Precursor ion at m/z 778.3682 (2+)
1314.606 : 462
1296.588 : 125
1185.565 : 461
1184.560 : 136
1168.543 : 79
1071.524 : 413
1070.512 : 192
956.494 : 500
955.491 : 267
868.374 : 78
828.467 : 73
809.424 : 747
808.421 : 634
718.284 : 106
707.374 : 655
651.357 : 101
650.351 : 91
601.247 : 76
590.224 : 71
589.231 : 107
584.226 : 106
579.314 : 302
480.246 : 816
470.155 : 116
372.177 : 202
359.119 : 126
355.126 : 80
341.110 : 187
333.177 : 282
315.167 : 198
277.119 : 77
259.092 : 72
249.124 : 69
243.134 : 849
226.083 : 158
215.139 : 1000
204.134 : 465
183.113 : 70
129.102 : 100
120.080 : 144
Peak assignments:
m/z 204.134: y2
m/z 333.177: y3
m/z 480.246: y4
m/z 579.314: y5
m/z 650.351: y6
m/z 707.374: y7
m/z 808.421: y8
m/z 955.491: y9
m/z 1070.512: y10
m/z 1184.560: y11
m/z 243.134: b2
m/z 372.177: b3
m/z 601.247: b5
m/z 129.102: y1-H2O
m/z 315.167: y3-H2O
m/z 584.226: b5-NH3
m/z 215.139: a2
m/z 249.124: FT internal
m/z 259.092: EE internal
m/z 277.119: FE internal
m/z 341.110: END-H2O internal
m/z 359.119: END internal
m/z 120.080: immonium F
First choice: LEENDFTGAVFEGK
Assignment confidence: near certain, 99%
Mods: none
Error: +1.1 ppm
Intensity explained: 65%
Bond coverage: 11 of 13
Protein match: Large ribosomal subunit protein uL10c (KIW84_040229, A0A9D4X4R9)
Residues: 157-170
Residues the ladder does not order: L1-E2, G13-K14

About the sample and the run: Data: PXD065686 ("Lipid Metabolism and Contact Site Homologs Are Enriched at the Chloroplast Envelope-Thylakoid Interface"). Source species: Lathyrus oleraceus. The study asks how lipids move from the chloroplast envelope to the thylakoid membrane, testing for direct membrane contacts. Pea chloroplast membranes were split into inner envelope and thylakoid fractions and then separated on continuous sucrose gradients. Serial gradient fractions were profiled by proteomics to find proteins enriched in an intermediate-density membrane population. Cleavage enzyme: trypsin. The measurements were made on Orbitrap Eclipse.